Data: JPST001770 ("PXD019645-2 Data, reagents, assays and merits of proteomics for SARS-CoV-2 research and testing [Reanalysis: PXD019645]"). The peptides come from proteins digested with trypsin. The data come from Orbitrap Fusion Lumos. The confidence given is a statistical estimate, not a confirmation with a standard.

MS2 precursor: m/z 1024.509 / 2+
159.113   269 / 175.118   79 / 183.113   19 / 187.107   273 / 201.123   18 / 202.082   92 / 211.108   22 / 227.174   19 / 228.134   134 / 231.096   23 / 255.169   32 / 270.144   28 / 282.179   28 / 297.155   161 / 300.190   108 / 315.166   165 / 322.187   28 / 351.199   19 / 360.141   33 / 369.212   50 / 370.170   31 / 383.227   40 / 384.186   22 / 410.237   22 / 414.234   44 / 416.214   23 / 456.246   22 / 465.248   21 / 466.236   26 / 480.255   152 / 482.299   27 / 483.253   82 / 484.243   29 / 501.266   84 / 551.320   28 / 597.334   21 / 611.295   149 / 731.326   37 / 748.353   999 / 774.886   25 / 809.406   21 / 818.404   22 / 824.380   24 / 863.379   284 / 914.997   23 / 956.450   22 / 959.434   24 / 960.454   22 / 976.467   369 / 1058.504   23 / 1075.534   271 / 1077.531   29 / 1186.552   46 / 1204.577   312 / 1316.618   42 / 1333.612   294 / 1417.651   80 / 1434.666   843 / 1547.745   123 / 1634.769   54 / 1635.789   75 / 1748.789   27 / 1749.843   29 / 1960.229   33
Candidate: SVLNSITEEVLDHMGTFR
Est. probability: 99%
Close rivals: none in contention
PTMs: none; Theoretical neutral mass: 2047.0044 Da; Intensity explained: 87%; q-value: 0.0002
Assigned peaks: 175.118 y1 +R; 322.187 y2 +F; 480.255 y4 +GT; 611.295 y5 +M; 748.353 y6 +H; 863.379 y7 +D; 976.467 y8 +L; 1075.534 y9 +V; 1204.577 y10 +E; 1333.612 y11 +E; 1434.666 y12 +T; 1547.745 y13 +I; 1634.769 y14 +S; 187.107 b2 +SV; 300.190 b3 +L; 414.234 b4 +N; 501.266 b5 +S; 731.326 y6-NH3; 959.434 y8-NH3; 1058.504 y9-NH3; 1417.651 y12-NH3; 282.179 b3-H2O; 483.253 b5-H2O; 484.243 b5-NH3; 956.450 b9-NH3; 159.113 a2; 183.113 int. SI-H2O; 201.123 int. SI; 202.082 int. NS; 228.134 int. LN; 231.096 int. TE; 297.155 int. LNS-H2O; 315.166 int. LNS; 360.141 int. TEE; 416.214 int. NSIT; 465.248 int. VLDH